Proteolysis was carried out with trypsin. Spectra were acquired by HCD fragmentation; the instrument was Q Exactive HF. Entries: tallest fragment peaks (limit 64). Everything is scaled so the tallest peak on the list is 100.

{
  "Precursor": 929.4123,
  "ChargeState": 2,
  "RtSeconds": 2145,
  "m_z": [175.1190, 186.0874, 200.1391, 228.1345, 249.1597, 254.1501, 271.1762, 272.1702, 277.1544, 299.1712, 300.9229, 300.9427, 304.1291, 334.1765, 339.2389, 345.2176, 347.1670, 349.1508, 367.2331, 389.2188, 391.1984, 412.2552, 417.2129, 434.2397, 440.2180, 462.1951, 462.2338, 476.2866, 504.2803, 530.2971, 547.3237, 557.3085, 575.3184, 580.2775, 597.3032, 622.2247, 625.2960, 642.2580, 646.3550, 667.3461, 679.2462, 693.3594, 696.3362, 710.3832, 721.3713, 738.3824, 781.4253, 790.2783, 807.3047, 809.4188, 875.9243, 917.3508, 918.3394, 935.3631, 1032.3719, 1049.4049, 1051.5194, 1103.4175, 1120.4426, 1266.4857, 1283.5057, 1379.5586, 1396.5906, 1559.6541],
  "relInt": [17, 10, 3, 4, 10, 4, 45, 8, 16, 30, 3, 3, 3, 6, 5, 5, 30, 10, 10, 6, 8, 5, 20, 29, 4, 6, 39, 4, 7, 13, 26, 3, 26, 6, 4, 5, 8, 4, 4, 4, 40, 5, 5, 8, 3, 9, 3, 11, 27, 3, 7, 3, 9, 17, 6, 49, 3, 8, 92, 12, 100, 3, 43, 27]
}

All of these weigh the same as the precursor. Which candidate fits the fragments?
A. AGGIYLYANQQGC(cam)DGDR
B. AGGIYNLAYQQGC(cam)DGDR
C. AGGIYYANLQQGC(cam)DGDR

Answer A: AGGIYLYANQQGC(cam)DGDR. Matches among the b and y ions: 20 for A, 13 for B and 15 for C.

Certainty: firm, 99%
Fragment annotation: 175.1190: y1, 347.1670: y3, 462.1951: y4, 622.2247: y5, 679.2462: y6, 807.3047: y7, 935.3631: y8, 1049.4049: y9, 1120.4426: y10, 1283.5057: y11, 642.2580: y11++, 1396.5906: y12, 1559.6541: y13, 186.0874: b3, 299.1712: b4, 462.2338: b5, 575.3184: b6, 738.3824: b7, 809.4188: b8, 1051.5194: b10, 790.2783: y7-NH3, 917.3508: y8-H2O, 918.3394: y8-NH3, 1032.3719: y9-NH3, 1103.4175: y10-NH3, 1266.4857: y11-NH3, 1379.5586: y12-NH3, 557.3085: b6-H2O, 271.1762: a4, 434.2397: a5, 547.3237: a6, 710.3832: a7, 781.4253: a8, 228.1345: internal-GGI, 249.1597: internal-IY-CO, 277.1544: internal-IY, 334.1765: internal-GIY, 349.1508: internal-YAN, 391.1984: internal-GGIY, 440.2180: internal-YLY